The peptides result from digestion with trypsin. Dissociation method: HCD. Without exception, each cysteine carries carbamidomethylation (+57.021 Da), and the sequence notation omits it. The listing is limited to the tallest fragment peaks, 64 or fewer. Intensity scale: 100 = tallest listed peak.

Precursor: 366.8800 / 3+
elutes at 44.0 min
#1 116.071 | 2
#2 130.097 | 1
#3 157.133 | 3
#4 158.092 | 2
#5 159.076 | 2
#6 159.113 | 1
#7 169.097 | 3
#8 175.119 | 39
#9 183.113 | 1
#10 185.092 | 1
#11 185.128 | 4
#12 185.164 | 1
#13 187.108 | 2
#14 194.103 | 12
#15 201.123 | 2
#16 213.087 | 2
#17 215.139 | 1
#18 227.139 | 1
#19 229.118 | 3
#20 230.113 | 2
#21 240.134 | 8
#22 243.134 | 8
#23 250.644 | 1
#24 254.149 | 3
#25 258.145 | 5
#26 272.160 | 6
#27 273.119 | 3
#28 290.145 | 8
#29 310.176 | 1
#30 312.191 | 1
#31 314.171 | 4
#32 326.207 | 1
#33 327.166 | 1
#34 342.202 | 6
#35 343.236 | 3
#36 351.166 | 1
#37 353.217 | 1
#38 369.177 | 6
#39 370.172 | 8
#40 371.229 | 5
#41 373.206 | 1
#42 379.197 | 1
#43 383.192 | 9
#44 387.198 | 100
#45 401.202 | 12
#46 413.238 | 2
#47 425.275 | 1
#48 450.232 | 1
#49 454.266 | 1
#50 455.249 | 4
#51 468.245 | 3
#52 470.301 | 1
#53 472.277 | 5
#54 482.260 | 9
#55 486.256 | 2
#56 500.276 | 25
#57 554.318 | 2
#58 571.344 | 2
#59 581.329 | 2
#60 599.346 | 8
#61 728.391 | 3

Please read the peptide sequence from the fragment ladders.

The precursor m/z of 366.8800 at charge 3+ translates to a neutral mass of 1097.618 Da.

y-ion ladder, read starting at the C-terminus, from H2O plus a proton (19.018):
y1 175.119: +156.101 = R
y2 290.145: +115.026 = D
y3 387.198: +97.053 = P
y? 728.391: +341.193 = an unread stretch
From the final y ion to the full peptide (MH+): 370.23 = an unread stretch

In the b series, reading runs from the N-terminus and begins at a proton (1.007):
b2 187.108: +186.101 = tentatively S + V, order unknown
b3 258.145: +71.037 = A
b4 371.229: +113.084 = L/I
b5 500.276: +129.047 = E

The complement of y 387.198 lies 212.16 from b 500.276: tentatively L/I + V, order unknown

These singly charged ions give only part of the sequence: [186.101]ALE[212.16]PDR. I and L are not distinguished.

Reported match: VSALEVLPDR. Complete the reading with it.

186.101 = VS (calculated 186.100)
212.16 = VL (calculated 212.152)
Total: 1097.608 Da calculated, 1097.618 Da from the precursor.

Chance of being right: 90%
Fragment matches: internal-AL-28 = 157.133 | y1-17 = 158.092 | internal-SA = 159.076 | a2 = 159.113 | b2-18 = 169.097 | y1 = 175.119 | internal-PD-28 = 185.092 | internal-AL = 185.128 | b2 = 187.108 | y3^2+ = 194.103 | internal-EV-28 = 201.123 | internal-PD = 213.087 | internal-LE-28 = 215.139 | internal-EV = 229.118 | b3-18 = 240.134 | internal-LE = 243.134 | y4^2+ = 250.644 | internal-SAL-18 = 254.149 | b3 = 258.145 | internal-SAL = 272.160 | y2-17 = 273.119 | y2 = 290.145 | internal-ALE = 314.171 | internal-LEV = 342.202 | a4 = 343.236 | b4-18 = 353.217 | y3-17 = 370.172 | b4 = 371.229 | y3 = 387.198 | internal-SALE = 401.202 | internal-ALEV = 413.238 | a5 = 472.277 | b5-18 = 482.260 | b5 = 500.276 | b6-18 = 581.329 | y6 = 728.391